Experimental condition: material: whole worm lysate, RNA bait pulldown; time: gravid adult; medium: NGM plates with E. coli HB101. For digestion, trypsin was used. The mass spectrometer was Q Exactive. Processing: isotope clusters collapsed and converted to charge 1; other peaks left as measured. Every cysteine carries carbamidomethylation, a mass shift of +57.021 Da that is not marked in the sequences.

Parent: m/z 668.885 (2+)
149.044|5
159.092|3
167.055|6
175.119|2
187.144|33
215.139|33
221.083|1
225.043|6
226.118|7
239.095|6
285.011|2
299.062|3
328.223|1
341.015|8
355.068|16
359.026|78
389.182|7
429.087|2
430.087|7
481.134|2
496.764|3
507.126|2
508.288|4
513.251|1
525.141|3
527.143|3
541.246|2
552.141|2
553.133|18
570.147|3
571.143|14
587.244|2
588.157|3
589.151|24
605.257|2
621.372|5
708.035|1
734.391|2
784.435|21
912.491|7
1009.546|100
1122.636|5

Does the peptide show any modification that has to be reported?
Nope.

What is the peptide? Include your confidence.
TLLPQYLGLYR
Conf.: 0.99
Other possibilities: nothing close

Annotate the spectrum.
y1 175.12
y4 508.29
y5 621.37
y6 784.44
y7 912.49
y8 1009.55
y9 1122.64
b2 215.14
b3 328.22
y8-NH3++ 496.76
a2 187.14
internal-PQ 226.12
internal-PQY 389.18

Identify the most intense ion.
m/z 1009.546 is y8: the last 8 residues (PQYLGLYR), charge 1+.

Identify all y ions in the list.
y1, y4, y5, y6, y7, y8 and y9.